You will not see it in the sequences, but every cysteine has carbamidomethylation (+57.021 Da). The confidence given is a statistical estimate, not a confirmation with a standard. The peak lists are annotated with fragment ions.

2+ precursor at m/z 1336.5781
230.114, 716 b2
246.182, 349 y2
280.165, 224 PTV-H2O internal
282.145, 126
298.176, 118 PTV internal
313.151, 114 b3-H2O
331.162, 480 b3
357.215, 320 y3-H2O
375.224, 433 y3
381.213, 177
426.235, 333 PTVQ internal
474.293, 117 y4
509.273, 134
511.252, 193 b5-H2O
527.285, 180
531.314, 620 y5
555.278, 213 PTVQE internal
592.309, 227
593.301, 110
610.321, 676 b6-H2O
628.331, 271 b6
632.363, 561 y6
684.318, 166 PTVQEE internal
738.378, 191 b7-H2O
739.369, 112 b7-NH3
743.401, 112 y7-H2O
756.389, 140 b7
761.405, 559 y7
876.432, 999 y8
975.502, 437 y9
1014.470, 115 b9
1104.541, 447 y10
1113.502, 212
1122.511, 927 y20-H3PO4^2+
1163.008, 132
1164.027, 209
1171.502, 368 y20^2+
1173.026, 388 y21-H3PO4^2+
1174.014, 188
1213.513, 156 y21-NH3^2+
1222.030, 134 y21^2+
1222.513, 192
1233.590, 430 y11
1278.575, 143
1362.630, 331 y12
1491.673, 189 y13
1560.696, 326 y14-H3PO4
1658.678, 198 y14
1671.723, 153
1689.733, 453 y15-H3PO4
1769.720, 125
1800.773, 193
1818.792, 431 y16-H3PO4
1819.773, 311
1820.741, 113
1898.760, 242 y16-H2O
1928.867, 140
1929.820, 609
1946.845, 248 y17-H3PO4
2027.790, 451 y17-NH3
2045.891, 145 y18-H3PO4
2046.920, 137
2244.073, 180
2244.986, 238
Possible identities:
  TQTPTVQEES[Phospho]EEEEVDETGVEVK, probability 99%
PTMs: phosphorylation on S10
Formula: C106H171N26O52P
Precursor mass error: +5.4 ppm
Explained intensity: 77%
Bond coverage: 17 of 22
Measured neutral mass: 2671.142 Da
Peptide ends: one end was not made by the enzyme
Stretches of unproven order: T1-Q2, P4-V6, V22-K23

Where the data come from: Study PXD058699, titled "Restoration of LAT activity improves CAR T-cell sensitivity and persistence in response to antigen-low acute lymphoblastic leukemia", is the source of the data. The material is from Homo sapiens. Recorded for this sample: strain: Jurkat (CD22BBz CAR clone) co-incubated with NALM6; material: cells; time: 15 min co-incubation; extract: phosphopeptides (TiO2 and Fe-NTA enrichment); fraction: high pH fraction 6. The protein sample was treated with trypsin for digestion. The fragmentation method was HCD, and the measurements were made on Q Exactive HF-X.